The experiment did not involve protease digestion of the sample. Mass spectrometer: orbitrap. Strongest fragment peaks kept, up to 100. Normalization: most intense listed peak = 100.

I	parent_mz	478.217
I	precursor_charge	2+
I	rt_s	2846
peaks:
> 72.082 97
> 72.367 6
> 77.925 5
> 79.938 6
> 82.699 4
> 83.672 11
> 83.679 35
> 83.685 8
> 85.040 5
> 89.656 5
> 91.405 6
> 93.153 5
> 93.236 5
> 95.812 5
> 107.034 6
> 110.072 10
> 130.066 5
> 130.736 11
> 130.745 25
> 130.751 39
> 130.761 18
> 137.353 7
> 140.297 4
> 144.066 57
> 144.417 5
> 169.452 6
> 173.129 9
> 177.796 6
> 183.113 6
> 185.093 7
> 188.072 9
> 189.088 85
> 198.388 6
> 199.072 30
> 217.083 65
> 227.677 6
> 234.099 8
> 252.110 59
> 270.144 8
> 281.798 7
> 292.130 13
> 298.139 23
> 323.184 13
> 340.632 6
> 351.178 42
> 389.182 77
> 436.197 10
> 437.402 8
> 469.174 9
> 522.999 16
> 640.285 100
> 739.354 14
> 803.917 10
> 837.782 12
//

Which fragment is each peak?
292.130: y2
389.182: y3
640.285: y6
739.354: y7
217.083: b2
199.072: b2-H2O
298.139: b3-H2O
189.088: a2
185.093: int PS
252.110: int GGH
351.178: int VGGH
72.082: imm. V
110.072: imm. H

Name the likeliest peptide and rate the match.
DTVGGHPSW
Confidence: 99%
Not ruled out: none found

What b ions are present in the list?
b2.

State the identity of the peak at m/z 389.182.
The ion observed at m/z 389.182 is y3. It represents the last 3 residues (PSW), charge 1+.